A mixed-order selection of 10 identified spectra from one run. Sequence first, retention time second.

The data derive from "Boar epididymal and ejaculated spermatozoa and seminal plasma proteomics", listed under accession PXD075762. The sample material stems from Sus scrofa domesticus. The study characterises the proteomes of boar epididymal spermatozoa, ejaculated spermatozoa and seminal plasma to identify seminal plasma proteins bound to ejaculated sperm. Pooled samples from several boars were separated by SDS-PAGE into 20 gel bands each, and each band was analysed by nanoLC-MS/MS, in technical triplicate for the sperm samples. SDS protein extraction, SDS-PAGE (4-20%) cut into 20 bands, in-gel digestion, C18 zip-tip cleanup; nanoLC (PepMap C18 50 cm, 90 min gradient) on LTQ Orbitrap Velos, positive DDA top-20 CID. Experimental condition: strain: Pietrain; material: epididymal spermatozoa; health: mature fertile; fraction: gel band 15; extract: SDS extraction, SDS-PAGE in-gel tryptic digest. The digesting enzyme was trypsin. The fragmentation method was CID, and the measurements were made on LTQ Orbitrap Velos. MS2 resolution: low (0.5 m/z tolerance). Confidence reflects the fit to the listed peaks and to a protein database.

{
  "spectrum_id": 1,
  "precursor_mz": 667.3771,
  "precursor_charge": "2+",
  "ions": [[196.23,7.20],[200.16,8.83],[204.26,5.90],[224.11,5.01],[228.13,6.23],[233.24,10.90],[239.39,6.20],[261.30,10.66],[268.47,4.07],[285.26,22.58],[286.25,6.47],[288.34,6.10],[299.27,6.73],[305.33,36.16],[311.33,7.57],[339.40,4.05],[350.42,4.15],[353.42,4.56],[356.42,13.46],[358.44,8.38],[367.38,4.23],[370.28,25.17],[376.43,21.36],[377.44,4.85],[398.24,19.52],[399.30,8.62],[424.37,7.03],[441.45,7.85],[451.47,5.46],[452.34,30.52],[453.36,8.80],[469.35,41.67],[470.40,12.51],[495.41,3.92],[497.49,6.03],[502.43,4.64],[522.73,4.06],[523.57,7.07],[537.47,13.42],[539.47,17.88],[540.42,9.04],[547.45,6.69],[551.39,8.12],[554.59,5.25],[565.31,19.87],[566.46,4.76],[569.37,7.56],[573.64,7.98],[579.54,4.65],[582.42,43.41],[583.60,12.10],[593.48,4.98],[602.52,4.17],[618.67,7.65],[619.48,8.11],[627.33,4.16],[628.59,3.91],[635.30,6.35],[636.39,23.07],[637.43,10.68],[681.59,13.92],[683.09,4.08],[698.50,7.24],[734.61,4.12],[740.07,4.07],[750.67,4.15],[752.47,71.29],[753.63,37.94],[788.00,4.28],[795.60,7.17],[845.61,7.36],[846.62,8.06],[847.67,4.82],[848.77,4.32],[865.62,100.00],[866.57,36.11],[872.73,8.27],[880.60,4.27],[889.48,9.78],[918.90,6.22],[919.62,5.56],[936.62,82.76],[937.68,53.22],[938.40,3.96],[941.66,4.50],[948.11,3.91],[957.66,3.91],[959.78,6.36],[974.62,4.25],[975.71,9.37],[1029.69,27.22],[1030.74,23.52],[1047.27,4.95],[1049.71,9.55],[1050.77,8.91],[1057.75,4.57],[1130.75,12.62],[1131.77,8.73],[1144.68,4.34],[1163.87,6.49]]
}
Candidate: GINIAIVNYATGK
Confidence: 99%
What each peak is: {"865.62": "y8", "936.62": "y9", "752.47": "y7", "937.68": "y9 iso1", "582.42": "b6 or y11++", "469.35": "b5", "753.63": "y7 iso1", "305.33": "y3", "866.57": "y8 iso1", "452.34": "b5-NH3", "1029.69": "b10", "370.28": "a4", "636.39": "y6-NH3", "285.26": "b3", "376.43": "y4", "398.24": "b4", "539.47": "y5", "681.59": "b7", "1130.75": "b11", "470.40": "b5 iso1", "637.43": "y6-NH3 iso1", "1049.71": "y10", "453.36": "b5-NH3 iso1", "1131.77": "b11 iso1", "441.45": "a5", "795.60": "b8", "288.34": "y3-NH3", "204.26": "y2", "919.62": "y9-NH3", "451.47": "b5-H2O", "377.44": "y4 iso1", "941.66": "b9-NH3"}
Recorded at 61.9 min

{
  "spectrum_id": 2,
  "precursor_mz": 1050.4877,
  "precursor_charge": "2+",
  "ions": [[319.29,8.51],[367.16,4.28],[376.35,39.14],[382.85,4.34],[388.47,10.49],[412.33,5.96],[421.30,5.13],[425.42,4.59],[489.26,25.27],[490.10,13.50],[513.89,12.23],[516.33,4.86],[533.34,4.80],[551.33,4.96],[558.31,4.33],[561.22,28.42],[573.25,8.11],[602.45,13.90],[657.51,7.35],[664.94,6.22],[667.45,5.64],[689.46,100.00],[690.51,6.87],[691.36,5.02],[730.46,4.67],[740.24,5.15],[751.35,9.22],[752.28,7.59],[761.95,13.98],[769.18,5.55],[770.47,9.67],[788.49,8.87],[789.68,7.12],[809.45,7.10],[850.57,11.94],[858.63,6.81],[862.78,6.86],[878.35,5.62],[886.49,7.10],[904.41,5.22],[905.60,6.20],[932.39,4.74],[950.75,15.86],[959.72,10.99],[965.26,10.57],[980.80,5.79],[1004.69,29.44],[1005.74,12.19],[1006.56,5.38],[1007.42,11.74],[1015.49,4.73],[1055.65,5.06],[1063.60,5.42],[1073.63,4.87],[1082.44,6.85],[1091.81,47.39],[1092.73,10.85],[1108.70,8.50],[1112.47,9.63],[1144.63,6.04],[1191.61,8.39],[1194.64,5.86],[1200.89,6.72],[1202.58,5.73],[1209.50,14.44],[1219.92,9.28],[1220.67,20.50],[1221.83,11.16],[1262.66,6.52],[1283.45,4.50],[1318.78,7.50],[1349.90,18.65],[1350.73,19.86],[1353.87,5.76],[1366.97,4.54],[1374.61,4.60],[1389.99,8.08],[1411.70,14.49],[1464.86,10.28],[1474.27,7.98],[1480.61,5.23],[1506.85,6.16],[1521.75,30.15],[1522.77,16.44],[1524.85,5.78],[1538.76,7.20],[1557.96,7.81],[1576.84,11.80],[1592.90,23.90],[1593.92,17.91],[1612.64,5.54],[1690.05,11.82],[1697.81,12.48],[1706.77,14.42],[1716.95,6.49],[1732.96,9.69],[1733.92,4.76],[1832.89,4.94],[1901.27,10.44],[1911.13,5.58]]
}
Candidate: LSSGYAGDEESSEVSLLGSGR
Confidence: 99%
What each peak is: {"689.46": "y7", "1091.81": "y11", "376.35": "y4", "1521.75": "y15", "1004.69": "y10", "561.22": "b6-H2O", "489.26": "y5", "1592.90": "y16", "1220.67": "y12", "1350.73": "y13 iso1", "1349.90": "y13", "1593.92": "y16 iso1", "1522.77": "y15 iso1", "950.75": "y19++", "1411.70": "b14", "1706.77": "b17-H2O", "602.45": "y6", "1005.74": "y10 iso1", "1221.83": "y12 iso1", "1092.73": "y11 iso1", "1464.86": "y14", "770.47": "y8-H2O", "751.35": "b8", "788.49": "y8", "319.29": "y3", "690.51": "y7 iso1", "1202.58": "y12-H2O", "1480.61": "b15-H2O", "551.33": "a6", "1073.63": "y11-H2O"}
Recorded at 55.3 min

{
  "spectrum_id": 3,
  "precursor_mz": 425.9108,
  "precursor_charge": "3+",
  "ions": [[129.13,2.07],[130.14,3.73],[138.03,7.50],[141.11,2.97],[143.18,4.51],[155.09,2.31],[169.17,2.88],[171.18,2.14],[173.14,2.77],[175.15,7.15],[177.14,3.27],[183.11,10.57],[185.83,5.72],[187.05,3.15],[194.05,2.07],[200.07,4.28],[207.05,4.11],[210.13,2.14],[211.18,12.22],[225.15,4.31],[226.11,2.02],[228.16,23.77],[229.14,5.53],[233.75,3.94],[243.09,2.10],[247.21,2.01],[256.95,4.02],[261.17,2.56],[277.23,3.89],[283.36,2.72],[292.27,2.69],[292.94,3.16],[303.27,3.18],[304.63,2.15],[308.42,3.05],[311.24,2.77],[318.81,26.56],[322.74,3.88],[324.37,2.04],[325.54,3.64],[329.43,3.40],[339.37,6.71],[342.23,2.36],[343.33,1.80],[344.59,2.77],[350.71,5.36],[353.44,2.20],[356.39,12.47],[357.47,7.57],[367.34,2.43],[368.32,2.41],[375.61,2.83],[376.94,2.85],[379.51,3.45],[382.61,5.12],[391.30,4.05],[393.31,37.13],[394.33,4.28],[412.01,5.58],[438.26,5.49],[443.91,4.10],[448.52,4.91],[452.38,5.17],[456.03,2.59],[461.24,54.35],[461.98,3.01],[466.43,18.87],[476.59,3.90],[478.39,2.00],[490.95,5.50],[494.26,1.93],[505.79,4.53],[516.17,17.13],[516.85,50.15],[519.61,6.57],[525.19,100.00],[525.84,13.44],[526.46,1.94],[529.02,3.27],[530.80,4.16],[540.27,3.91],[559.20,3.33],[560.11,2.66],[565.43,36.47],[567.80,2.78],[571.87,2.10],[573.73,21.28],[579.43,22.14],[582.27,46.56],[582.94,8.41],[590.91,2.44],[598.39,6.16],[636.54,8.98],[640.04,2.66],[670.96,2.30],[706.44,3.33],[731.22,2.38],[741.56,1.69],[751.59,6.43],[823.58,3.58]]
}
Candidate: LNQVANAVYKR
Confidence: 99%
What each peak is: {"525.19": "y9++", "461.24": "y8++", "582.27": "y10++", "565.43": "y4", "318.81": "y5++", "228.16": "b2", "466.43": "y3", "356.39": "b7++ or b3", "211.18": "b2-NH3", "636.54": "y5", "175.15": "y1", "303.27": "y2", "526.46": "b5"}
Recorded at 28.5 min

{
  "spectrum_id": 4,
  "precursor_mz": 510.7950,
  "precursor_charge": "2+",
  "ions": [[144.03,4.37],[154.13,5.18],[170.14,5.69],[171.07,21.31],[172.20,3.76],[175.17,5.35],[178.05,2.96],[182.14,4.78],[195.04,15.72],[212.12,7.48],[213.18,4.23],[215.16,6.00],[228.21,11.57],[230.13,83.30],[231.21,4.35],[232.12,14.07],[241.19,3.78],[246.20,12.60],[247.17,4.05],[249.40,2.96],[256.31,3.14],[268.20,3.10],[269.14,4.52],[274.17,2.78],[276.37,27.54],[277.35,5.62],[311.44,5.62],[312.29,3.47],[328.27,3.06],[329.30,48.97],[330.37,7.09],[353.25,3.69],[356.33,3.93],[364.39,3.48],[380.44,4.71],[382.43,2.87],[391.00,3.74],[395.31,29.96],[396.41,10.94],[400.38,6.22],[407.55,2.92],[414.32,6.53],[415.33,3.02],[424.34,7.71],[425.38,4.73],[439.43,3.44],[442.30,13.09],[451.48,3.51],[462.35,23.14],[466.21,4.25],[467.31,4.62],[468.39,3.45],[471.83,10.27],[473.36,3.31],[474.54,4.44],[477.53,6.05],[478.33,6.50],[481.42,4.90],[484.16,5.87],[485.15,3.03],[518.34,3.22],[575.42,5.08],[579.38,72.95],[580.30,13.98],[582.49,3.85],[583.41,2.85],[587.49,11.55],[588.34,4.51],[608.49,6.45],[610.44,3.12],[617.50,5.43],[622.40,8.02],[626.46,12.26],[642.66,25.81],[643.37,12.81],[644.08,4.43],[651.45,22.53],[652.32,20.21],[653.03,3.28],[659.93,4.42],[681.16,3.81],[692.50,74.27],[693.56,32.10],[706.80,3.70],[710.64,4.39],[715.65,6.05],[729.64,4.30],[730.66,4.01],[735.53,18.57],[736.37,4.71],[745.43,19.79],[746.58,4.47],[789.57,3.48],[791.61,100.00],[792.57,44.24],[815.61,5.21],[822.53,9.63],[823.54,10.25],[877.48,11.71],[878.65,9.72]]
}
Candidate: TQVLALYGR
Confidence: 99%
What each peak is: {"791.61": "y7", "230.13": "b2", "692.50": "y6", "579.38": "y5", "329.30": "b3", "792.57": "y7 iso1", "693.56": "y6 iso1", "395.31": "y3", "232.12": "y2", "580.30": "y5 iso1", "442.30": "b4", "626.46": "b6", "424.34": "b4-H2O", "212.12": "b2-H2O", "608.49": "b6-H2O", "215.16": "y2-NH3", "175.17": "y1", "789.57": "b7"}
Recorded at 44.8 min

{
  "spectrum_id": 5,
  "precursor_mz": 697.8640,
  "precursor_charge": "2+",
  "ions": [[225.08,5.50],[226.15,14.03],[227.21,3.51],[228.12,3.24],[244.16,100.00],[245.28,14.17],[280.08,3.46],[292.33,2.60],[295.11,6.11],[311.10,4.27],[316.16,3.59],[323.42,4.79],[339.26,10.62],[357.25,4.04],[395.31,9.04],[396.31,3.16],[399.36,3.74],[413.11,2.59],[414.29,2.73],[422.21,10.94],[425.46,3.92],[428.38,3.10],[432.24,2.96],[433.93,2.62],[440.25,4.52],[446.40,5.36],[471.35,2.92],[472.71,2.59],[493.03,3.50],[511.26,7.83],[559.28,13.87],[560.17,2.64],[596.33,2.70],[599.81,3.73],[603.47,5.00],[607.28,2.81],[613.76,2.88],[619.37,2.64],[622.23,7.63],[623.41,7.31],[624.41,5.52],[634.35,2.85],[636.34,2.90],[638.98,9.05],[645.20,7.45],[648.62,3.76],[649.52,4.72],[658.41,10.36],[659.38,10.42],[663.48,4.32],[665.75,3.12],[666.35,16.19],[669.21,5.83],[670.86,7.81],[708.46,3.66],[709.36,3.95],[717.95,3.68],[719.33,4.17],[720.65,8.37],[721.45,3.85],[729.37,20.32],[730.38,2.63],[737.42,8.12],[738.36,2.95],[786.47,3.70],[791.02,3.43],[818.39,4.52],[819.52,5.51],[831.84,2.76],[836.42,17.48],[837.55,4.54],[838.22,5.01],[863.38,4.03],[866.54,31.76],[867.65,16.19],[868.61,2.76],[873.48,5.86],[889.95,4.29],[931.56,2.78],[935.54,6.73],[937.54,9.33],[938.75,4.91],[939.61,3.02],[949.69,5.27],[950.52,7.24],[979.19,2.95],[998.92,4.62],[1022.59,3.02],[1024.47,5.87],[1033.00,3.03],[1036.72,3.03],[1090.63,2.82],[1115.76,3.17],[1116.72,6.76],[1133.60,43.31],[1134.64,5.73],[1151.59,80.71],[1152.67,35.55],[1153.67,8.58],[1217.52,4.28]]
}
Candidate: EINTAHAVLSDPK
Confidence: 99%
What each peak is: {"244.16": "y2", "1151.59": "b11", "1133.60": "b11-H2O", "1152.67": "y11", "866.54": "y8", "729.37": "y7", "836.42": "b8", "666.35": "b6", "867.65": "y8 iso1", "226.15": "y2-H2O", "559.28": "y5", "339.26": "b3-H2O", "658.41": "y6", "937.54": "y9", "1153.67": "y11 iso1", "737.42": "b7", "511.26": "b5-H2O", "819.52": "b8-NH3", "225.08": "b2-H2O", "446.40": "y4", "837.55": "b8 iso1", "440.25": "b4-H2O", "818.39": "b8-H2O", "719.33": "b7-H2O", "357.25": "b3", "1036.72": "b10", "738.36": "b7 iso1", "931.56": "b9-H2O", "560.17": "y5 iso1", "730.38": "y7 iso1"}
Recorded at 27.9 min

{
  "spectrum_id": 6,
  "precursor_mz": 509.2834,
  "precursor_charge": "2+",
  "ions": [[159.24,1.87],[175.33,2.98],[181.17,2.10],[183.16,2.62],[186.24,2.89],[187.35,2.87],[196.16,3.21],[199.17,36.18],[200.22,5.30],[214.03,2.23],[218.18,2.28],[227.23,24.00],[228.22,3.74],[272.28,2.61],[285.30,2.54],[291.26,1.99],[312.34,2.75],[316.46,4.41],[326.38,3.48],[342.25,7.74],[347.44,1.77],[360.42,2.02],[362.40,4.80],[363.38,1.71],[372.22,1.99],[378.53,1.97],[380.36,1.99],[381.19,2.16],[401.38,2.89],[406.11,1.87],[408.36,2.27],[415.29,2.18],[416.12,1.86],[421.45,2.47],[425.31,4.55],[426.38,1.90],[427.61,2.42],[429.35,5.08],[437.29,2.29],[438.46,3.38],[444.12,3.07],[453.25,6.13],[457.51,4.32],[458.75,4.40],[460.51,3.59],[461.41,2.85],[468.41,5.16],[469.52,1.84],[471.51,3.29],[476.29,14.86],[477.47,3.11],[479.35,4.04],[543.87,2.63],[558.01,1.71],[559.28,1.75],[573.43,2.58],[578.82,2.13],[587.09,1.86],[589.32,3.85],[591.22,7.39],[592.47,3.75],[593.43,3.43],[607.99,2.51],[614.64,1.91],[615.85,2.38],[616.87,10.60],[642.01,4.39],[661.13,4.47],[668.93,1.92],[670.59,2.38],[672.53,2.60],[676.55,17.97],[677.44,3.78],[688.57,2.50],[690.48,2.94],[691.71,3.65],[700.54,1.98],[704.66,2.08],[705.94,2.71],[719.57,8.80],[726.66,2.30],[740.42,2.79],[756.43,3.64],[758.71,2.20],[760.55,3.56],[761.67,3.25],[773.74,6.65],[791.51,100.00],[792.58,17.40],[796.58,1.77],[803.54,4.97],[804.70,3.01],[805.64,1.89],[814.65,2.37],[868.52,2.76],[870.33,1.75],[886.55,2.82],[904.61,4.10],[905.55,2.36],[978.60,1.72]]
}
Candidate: LLDSLNASGK
Confidence: 99%
What each peak is: {"791.51": "y8", "199.17": "a2", "227.23": "b2", "676.55": "y7", "792.58": "y8 iso1", "476.29": "y5", "342.25": "b3", "429.35": "b4", "362.40": "y4", "904.61": "y9", "677.44": "y7 iso1", "477.47": "y5 iso1", "186.24": "y2-H2O", "401.38": "a4", "886.55": "y9-H2O", "814.65": "b8", "905.55": "y9 iso1", "363.38": "y4 iso1"}
Recorded at 35.8 min

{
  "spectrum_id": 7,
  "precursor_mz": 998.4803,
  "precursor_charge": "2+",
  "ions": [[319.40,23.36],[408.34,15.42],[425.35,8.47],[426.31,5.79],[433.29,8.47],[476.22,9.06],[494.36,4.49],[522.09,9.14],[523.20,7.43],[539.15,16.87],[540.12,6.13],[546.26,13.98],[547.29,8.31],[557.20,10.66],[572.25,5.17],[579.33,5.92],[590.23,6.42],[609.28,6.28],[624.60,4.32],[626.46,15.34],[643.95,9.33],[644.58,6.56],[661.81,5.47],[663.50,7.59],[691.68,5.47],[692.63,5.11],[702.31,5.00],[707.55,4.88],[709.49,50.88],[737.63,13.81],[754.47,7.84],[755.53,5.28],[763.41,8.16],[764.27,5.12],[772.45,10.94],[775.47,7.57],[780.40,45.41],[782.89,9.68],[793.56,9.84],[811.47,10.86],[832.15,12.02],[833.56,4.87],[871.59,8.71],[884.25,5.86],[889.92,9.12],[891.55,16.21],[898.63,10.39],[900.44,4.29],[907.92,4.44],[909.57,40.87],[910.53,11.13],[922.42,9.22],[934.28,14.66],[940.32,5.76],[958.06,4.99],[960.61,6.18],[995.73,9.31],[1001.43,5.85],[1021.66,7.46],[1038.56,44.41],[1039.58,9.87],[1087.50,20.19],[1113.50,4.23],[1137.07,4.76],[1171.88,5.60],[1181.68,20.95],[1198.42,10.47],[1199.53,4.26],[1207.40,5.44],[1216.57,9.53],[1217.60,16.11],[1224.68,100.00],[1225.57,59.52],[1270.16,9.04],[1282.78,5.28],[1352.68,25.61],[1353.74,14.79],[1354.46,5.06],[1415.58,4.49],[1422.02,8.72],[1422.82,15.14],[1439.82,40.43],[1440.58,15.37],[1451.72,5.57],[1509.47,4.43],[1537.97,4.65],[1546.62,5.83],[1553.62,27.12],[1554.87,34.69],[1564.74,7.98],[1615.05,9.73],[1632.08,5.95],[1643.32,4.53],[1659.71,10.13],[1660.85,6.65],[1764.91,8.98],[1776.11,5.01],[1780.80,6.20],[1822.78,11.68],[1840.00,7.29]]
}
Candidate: EANKNSKWEEAYINSGR
Confidence: 99%
What each peak is: {"1224.68": "y10", "1225.57": "y10 iso1", "709.49": "y6", "780.40": "y7", "1038.56": "y9", "909.57": "y8", "1439.82": "y12", "1553.62": "y13", "1352.68": "y11", "319.40": "y3", "1087.50": "b9", "539.15": "b5-H2O", "891.55": "y8-H2O", "626.46": "b6-H2O", "1422.82": "y12-NH3 or a12", "1353.74": "y11 iso1", "934.28": "y16++", "546.26": "y5", "910.53": "y8 iso1", "772.45": "b7", "557.20": "b5", "898.63": "y15++", "1659.71": "b14-H2O", "1039.58": "y9 iso1", "1216.57": "b10", "1764.91": "b15", "433.29": "y4", "425.35": "b4-H2O", "763.41": "y7-NH3", "754.47": "b7-H2O", "1021.66": "y9-NH3", "540.12": "b5-H2O iso1", "764.27": "y7-NH3 iso1"}
Recorded at 30.6 min

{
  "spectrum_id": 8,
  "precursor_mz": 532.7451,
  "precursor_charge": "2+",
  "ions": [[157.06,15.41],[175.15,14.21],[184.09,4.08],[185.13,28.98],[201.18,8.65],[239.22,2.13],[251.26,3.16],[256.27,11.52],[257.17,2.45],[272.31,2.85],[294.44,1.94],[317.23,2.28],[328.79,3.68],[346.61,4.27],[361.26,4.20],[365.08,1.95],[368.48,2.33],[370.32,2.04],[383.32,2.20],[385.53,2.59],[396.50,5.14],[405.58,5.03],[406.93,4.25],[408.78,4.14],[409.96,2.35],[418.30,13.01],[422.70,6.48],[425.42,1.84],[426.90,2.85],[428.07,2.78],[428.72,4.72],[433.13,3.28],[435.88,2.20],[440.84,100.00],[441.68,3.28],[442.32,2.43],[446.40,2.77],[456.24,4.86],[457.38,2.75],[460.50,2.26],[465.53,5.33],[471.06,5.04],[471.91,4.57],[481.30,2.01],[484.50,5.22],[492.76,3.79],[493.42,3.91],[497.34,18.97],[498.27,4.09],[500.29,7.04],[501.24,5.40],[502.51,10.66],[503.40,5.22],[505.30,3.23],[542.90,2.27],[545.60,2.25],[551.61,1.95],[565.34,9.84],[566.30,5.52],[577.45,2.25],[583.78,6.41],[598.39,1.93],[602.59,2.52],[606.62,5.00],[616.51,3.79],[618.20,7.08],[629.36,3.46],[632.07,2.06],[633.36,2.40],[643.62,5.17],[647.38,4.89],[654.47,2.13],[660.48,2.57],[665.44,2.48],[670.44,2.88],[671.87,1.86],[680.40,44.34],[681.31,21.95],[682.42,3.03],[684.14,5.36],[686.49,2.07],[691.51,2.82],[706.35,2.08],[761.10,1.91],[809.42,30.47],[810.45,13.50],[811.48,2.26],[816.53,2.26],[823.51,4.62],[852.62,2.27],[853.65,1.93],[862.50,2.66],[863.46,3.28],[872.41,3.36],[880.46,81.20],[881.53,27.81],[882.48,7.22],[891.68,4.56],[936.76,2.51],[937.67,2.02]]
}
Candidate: ALAEDM(ox)GWR
Confidence: 99%
What each peak is: {"440.84": "y7++", "880.46": "y7", "680.40": "y5", "809.42": "y6", "185.13": "b2", "881.53": "y7 iso1", "681.31": "y5 iso1", "497.34": "y8++", "157.06": "a2 or y1-H2O", "175.15": "y1", "810.45": "y6 iso1", "418.30": "y3", "256.27": "b3", "565.34": "y4", "500.29": "b5", "647.38": "b6", "361.26": "y2", "629.36": "b6-H2O", "872.41": "b8-H2O", "863.46": "y7-NH3"}
Recorded at 33.9 min

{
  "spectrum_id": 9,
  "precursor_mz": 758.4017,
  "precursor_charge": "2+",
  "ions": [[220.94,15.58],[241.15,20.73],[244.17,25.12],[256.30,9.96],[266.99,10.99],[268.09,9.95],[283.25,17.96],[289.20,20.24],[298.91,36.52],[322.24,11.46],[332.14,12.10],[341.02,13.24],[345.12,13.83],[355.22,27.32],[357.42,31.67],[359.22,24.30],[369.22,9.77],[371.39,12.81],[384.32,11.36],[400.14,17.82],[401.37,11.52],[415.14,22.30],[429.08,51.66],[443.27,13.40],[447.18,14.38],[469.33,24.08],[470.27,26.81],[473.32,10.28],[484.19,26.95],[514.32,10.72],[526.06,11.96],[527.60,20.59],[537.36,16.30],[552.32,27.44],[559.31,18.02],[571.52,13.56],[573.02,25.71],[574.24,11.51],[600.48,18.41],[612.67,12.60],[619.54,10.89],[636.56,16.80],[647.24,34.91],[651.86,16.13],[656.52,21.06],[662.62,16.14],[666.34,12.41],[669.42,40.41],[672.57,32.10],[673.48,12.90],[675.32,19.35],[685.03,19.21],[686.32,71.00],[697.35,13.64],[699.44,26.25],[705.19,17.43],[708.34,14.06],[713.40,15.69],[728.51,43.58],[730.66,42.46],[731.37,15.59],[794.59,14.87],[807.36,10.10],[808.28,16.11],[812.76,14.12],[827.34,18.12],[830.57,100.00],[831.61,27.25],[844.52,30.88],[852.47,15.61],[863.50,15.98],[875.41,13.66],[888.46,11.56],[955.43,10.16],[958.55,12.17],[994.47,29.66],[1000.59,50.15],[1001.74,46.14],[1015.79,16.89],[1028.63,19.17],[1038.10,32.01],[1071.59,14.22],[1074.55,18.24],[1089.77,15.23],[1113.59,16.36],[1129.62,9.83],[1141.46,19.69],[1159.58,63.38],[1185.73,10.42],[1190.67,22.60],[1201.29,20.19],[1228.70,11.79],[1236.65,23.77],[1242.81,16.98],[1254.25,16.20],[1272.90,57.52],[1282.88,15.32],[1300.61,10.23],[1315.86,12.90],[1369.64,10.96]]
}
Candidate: DAEAEGLSATTLLPK
Confidence: 99%
What each peak is: {"830.57": "y8", "686.32": "b7", "1159.58": "b12", "1272.90": "b13", "1000.59": "y10", "672.57": "y6", "357.42": "y3", "844.52": "b9", "831.61": "y8 iso1", "470.27": "y4", "244.17": "y2", "359.22": "a4", "1141.46": "b12-H2O", "571.52": "y5", "673.48": "y6 iso1", "1369.64": "b14", "1129.62": "y11", "369.22": "b4-H2O"}
Recorded at 63.8 min

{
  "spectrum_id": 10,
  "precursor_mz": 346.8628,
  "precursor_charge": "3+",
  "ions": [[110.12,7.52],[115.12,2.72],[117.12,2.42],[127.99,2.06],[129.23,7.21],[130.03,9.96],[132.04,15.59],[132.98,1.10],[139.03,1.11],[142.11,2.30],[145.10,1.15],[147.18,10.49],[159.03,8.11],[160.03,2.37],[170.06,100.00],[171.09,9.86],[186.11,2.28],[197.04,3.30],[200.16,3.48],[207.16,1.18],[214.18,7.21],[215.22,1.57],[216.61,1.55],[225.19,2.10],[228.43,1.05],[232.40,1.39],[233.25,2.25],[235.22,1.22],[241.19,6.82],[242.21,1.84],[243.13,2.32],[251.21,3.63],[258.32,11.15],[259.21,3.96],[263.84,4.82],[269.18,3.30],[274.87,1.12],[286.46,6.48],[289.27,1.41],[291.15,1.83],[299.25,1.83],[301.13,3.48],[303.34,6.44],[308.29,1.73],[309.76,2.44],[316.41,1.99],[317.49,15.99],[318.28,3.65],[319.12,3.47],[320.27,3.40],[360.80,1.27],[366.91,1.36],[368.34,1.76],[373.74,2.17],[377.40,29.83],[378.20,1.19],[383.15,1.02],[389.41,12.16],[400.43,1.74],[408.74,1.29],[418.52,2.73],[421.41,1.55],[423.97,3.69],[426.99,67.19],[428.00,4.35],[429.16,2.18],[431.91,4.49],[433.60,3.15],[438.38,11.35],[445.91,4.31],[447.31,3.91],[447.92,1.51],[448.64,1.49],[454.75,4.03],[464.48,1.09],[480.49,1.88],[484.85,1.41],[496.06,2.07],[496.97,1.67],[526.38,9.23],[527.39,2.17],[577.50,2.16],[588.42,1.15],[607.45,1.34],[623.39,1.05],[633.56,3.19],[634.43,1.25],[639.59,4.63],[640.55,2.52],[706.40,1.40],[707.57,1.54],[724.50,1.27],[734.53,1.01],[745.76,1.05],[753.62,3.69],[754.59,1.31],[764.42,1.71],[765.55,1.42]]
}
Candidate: WVNLHLEK
Confidence: 99%
What each peak is: {"426.99": "y7++", "377.40": "y6++", "389.41": "y3", "258.32": "a2 or y2-H2O", "147.18": "y1", "526.38": "y4", "110.12": "imm H", "263.84": "y4++", "639.59": "y5", "753.62": "y6", "640.55": "y5 iso1", "527.39": "y4 iso1", "754.59": "y6 iso1"}
Recorded at 38.0 min